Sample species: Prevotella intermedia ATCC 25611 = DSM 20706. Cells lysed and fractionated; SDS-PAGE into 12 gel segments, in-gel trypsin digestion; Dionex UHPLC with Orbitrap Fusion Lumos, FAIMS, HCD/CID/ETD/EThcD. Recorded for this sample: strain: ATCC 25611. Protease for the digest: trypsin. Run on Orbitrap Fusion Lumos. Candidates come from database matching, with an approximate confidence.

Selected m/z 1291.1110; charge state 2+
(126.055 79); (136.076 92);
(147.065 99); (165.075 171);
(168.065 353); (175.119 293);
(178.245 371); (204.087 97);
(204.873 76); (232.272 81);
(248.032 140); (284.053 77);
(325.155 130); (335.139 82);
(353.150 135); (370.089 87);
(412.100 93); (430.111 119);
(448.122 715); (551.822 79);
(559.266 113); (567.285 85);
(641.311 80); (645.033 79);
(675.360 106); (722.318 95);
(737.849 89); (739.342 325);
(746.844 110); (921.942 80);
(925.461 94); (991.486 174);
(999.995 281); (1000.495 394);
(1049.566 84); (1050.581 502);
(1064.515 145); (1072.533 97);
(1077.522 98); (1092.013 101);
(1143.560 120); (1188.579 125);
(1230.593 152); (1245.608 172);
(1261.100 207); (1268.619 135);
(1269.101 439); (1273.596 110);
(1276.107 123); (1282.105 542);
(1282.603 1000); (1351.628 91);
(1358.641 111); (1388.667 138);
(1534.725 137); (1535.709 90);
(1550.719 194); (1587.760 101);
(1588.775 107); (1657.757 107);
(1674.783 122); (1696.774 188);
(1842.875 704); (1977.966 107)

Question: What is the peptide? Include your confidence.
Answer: (ac)-YFTERPASTQQSAFSYVC(cam)QLR (confidence 0.90)

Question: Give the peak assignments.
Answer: 175.119 = y1, 675.360 = y5, 925.461 = y7, 1072.533 = y8, 1143.560 = y9, 1230.593 = y10, 1358.641 = y11, 1587.760 = y13, 1674.783 = y14, 1842.875 = y16, 921.942 = y16 2+, 999.995 = y17 2+, 1064.515 = y18 2+, 1188.579 = y20 2+, 353.150 = b2, 739.342 = b5, 1351.628 = b11, 559.266 = y4-NH3, 1657.757 = y14-NH3, 991.486 = y17-NH3 2+, 335.139 = b2-H2O, 722.318 = b5-NH3, 746.844 = b13-NH3 2+, 325.155 = a2, 1282.105 = parent-H2O 2+, 1282.603 = parent-NH3 2+, 136.076 = imm Y, 1000.495 = y17 2+ iso1, 1588.775 = y13 iso1

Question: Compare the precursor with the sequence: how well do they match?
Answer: Error +0.3 ppm vs. calculated m/z 1291.1106.

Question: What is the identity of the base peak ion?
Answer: m/z 1282.603 is due to parent-NH3 2+, that is, the whole peptide after loss of ammonia.